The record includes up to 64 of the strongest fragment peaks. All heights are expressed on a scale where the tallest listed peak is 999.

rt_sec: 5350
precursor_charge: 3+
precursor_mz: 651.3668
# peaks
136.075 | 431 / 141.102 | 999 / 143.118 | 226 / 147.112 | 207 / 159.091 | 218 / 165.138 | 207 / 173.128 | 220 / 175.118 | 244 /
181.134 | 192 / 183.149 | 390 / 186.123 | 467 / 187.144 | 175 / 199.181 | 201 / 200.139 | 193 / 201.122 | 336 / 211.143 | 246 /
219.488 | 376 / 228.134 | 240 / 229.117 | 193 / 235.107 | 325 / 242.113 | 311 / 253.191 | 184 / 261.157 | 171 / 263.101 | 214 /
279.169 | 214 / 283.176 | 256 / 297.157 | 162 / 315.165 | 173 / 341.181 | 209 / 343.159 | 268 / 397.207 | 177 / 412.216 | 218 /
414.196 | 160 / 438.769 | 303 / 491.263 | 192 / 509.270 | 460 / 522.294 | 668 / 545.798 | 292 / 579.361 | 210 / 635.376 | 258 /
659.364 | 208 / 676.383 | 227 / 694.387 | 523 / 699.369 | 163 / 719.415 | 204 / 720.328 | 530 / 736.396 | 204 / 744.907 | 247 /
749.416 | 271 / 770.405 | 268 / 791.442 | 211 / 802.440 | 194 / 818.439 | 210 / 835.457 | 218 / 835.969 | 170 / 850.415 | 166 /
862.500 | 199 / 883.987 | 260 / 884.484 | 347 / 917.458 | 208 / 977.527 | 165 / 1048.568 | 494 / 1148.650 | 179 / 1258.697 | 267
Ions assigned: y4 = 522.294, b6 = 694.387, y9 = 1048.568, b1 = 186.123, int. PPAKD = 509.270, y16++ iso1 = 884.484, b10++ = 545.798, y6 = 749.416, int. DLN = 343.159, y11 = 1258.697, y16++ = 883.987, y5 = 635.376, b2 = 283.176, b6-H2O = 676.383, y15++ = 835.457, int. PAKD = 412.216, y2 = 279.169, b7 = 791.442, b5 = 579.361, int. KDP = 341.181, b12++ = 659.364, y7 = 862.500, int. DPLA = 397.207, int. AKD = 315.165, y2-H2O = 261.157, y8 = 977.527, int. ADLN = 414.196
Proposed peptide: (cam)-KPPAKDPLADLNIKDFL
Posterior probability: 0.70
Close rivals: K(cam)PPAKDPLADLNIKDFL (0.20)

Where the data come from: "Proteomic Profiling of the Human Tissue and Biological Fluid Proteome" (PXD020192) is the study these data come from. The material is from Homo sapiens. Sample conditions: material: medulla oblongata; clinical group: normal. Protein cleavage by trypsin. Acquisition: HCD on Q Exactive HF.